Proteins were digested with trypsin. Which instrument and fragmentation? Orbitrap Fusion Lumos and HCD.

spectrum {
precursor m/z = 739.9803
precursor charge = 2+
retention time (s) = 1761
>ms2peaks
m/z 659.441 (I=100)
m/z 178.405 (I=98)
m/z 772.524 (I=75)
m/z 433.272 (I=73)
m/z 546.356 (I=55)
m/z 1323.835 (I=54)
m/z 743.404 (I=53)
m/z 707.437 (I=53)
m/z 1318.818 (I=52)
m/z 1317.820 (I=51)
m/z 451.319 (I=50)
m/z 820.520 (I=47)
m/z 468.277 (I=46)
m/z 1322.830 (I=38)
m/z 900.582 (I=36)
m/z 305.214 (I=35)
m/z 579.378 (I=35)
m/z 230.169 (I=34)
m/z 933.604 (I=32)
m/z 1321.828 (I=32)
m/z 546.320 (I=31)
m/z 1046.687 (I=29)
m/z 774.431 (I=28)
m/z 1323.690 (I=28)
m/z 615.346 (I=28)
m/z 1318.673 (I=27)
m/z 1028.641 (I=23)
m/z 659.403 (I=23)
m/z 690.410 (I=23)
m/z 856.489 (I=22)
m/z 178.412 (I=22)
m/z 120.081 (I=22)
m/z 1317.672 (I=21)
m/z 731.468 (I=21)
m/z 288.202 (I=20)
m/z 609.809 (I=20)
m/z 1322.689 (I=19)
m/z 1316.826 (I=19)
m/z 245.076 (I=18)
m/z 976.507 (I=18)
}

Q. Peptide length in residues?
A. Length: 7 residues.

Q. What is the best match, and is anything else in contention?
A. [TMTpro]-QLLIQQK[TMTpro], probability 95% or [TMTpro]-QLLLQQK[TMTpro], probability 5%

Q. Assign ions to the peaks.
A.
b3 659.441
b4 772.524
b1 433.272
b2 546.356
y3 707.437
y1 451.319
y4 820.520
b5 900.582
tag ion 305.214
y2 579.378
y5 933.604
y6 1046.687
b6 1028.641
y3-NH3 690.410
parent-NH3^2 731.468

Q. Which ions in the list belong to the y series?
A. y1, y2, y3, y4, y5 and y6.

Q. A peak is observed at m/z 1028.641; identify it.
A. For m/z 1028.641, the assignment is b6: the first 6 residues (QLLIQQ), charge 1+.